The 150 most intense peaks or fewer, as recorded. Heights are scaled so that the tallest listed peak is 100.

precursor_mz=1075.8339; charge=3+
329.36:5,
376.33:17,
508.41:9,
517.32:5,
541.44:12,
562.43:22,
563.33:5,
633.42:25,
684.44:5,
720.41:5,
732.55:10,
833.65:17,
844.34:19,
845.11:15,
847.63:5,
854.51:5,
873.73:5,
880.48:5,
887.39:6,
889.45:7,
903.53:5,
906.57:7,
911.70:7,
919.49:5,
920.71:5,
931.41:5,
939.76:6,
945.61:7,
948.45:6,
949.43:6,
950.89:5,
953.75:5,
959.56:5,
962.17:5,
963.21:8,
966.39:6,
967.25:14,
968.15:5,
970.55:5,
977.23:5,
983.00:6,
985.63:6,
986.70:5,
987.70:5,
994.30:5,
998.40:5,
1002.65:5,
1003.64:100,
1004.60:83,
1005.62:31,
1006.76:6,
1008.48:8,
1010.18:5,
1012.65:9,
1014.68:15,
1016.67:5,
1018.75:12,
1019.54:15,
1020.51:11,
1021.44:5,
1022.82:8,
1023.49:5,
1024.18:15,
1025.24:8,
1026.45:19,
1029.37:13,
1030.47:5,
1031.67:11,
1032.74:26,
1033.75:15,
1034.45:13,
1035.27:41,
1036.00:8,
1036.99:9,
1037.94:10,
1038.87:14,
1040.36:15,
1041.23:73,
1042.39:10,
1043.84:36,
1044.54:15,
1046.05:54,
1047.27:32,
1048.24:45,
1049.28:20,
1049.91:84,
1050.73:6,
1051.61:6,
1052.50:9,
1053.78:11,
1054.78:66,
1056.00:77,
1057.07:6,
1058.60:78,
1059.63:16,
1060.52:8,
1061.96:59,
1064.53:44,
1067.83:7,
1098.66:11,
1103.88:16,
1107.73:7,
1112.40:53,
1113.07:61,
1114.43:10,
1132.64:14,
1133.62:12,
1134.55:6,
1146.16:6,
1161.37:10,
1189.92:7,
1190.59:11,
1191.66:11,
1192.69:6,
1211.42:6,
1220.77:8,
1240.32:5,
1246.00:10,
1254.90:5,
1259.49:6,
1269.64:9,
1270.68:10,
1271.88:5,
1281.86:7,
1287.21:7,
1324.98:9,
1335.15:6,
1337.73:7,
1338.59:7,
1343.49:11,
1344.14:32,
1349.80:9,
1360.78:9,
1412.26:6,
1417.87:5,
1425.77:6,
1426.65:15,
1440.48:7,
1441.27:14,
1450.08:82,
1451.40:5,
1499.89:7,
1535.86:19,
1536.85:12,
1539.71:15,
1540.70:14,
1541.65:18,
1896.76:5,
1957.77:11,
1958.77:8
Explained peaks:
- 376.33: y1
- 562.43: y2
- 906.57: y5
- 1003.64: y6
- 1132.64: y7
- 1269.64: y8
- 844.34: y12(2+)
- 1018.75: y15(2+)
- 1343.49: y20(2+)
- 329.36: b1
- 541.44: b3
- 948.45: b6
- 1190.59: b8
- 1337.73: b9
- 1539.71: b11
- 1112.40: b17(2+)
- 1425.77: b22(2+)
- 985.63: y6-18
- 563.33: y2+i
- 1133.62: y7+i
- 1338.59: b9+i
- 1540.70: b11+i
Proposed peptide: (tmt)-VPDSC(cam)C(cam)LEFSDSC(cam)GLHEPGTWWK(tmt)
How sure: 99%
PTMs: a TMT 6/10/11-plex tag on the N-terminus, carbamidomethylation on C5, carbamidomethylation on C6, carbamidomethylation on C13 and a TMT 6/10/11-plex tag on K23; Molecular formula: C136[13C]8H211N33[15N]2O43S3; Mass error: +0.9 ppm; Share of listed intensity explained: 16%; Bonds covered: 12 of 22; Protein match: Tetraspanin-4 (Tspan4, Q9DCK3); Location: 165-187; Organism: Mus musculus; Precursor neutral mass: 3224.480 Da

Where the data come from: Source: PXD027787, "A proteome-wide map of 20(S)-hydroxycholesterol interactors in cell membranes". Derived from Mus musculus. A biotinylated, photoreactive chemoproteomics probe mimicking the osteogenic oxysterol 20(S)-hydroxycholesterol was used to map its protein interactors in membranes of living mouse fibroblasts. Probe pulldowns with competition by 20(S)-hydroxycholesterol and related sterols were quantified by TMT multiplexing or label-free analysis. Conditions of this sample: strain: NIH3T3; material: cell lysate; extract: biotinylated 20(S)-hydroxycholesterol probe pulldown; method: TMT6plex labelling, real-time search. The protease used was trypsin. The spectra were recorded with CID fragmentation. Low-resolution MS/MS; allow 0.5 m/z on fragment masses.